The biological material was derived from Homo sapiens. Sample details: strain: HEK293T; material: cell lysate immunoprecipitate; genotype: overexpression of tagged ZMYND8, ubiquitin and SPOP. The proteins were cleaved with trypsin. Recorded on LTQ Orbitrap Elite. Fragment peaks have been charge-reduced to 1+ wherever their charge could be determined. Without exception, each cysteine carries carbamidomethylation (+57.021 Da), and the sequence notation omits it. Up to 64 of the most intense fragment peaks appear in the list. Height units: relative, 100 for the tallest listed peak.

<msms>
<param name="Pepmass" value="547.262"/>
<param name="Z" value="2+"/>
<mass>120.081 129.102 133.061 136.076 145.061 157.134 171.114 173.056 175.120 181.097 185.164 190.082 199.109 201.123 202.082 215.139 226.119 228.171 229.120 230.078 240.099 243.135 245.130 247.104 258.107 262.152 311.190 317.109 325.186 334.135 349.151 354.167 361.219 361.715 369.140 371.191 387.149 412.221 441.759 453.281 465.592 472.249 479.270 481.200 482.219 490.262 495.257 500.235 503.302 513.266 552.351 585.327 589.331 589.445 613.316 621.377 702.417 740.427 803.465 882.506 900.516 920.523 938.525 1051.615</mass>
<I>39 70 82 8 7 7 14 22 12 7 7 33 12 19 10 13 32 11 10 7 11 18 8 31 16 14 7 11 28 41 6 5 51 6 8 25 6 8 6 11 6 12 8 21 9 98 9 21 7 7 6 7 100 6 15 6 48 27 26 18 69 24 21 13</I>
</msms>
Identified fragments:
| m/z | ion |
|---|---|
| 120.081 | immonium F |
| 133.061 | y1+ |
| 173.056 | y2-NH3+ |
| 190.082 | y2+ |
| 202.082 | internal SGG |
| 215.139 | a2+ |
| 230.078 | y3-NH3+ |
| 243.135 | b2+ |
| 247.104 | y3+ |
| 317.109 | y4-NH3+ |
| 334.135 | y4+ |
| 349.151 | internal FSGG |
| 354.167 | b3-NH3+ |
| 369.140 | internal EQE-H2O |
| 371.191 | b3+ |
| 387.149 | internal EQE |
| 481.200 | y5+ |
| 482.219 | b4-H2O+ |
| 500.235 | b4+ |
| 585.327 | a5+ |
| 613.316 | b5+ |
Call: LEQELFSGGN (almost certain)
PTMs: none
Calculated monoisotopic mass: 1092.5088 Da
Matched intensity: 32%
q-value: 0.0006
Precursor neutral mass: 1092.509 Da
Specificity: one end was not made by the enzyme
Residues the ladder does not order: L1-E2